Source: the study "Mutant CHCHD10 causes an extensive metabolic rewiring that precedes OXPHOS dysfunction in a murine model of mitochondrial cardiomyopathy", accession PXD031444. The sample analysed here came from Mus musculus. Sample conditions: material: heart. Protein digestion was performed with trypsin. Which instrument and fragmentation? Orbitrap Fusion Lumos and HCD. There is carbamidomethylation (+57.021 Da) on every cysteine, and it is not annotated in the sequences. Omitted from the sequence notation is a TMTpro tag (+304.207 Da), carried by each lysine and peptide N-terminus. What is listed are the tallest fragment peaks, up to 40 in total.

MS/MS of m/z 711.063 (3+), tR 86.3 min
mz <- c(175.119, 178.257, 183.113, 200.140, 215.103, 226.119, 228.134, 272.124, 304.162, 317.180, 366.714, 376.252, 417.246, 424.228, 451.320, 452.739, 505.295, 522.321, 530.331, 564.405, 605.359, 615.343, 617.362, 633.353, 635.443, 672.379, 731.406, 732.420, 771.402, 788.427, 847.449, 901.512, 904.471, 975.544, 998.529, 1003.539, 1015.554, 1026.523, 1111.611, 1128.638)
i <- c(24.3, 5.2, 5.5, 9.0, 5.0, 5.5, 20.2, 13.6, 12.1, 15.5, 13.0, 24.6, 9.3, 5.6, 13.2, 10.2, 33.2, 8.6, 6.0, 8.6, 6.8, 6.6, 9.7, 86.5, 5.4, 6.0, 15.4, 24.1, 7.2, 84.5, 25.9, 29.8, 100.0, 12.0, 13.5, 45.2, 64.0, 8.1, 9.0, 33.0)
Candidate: AEQVDGVINLGNSLIER [99%]
PTMs: only the fixed ones
Calculated mass: 2130.1605 Da
Intensity explained: 87%
Backbone bonds with an ion: 16 of 16
Protein's organism: Mus musculus
Neutral mass: 2130.167 Da
Order not shown by the fragments: none
Labelled peaks:
mz,ion
175.12,y1
200.14,internal QV-CO
215.10,internal VD
228.13,internal QV
272.12,internal VDG
304.16,y2
376.25,b1
417.25,y3
505.30,b2
530.33,y4
605.36,a3
615.34,b3-H2O
617.36,y5
633.35,b3
731.41,y6
732.42,b4
771.40,y7-NH3
788.43,y7
847.45,b5
901.51,y8
904.47,b6
975.54,a7
998.53,y9-NH3
1003.54,b7
1015.55,y9
1111.61,y10-NH3
1128.64,y10